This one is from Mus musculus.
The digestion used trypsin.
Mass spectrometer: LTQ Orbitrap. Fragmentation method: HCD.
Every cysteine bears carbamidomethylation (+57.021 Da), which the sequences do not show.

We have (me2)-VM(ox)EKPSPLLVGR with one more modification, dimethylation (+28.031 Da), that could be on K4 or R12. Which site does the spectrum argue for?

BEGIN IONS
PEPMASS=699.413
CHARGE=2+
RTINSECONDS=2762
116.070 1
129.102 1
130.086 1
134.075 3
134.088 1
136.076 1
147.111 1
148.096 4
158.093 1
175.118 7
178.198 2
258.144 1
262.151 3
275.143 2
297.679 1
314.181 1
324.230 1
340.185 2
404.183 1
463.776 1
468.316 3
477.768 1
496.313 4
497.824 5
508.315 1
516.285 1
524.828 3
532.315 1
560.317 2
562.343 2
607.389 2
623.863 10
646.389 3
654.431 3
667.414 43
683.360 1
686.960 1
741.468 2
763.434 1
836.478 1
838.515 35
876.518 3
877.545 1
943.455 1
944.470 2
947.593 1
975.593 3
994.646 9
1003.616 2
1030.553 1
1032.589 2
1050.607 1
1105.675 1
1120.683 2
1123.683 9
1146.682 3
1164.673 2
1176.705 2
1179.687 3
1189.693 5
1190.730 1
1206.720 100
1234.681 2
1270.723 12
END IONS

On the basis of y1 at 175.118, y6 at 654.431 and y8 at 838.515, the site that fits is K4, not R12. The modification is on K4: (me2)-VM(ox)EK(me2)PSPLLVGR.

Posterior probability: 90%
Interpreted peaks: y1-17 = 158.093; y1 = 175.118; b2 = 275.143; y3-17 = 314.181; internal-PLL = 324.230; b3-64 = 340.185; b3 = 404.183; b8^2+ = 477.768; b4-64 = 496.313; y9^2+ = 497.824; internal-PSPLL = 508.315; a4 = 532.315; b4 = 560.317; y10^2+ = 562.343; y6 = 654.431; precursor-64^2+ = 667.414; y7 = 741.468; y8 = 838.515; y9 = 994.646; b9-64 = 1003.616; b9-17 = 1050.607; y10-18 = 1105.675; y10 = 1123.683; y11-64 = 1206.720; y11 = 1270.723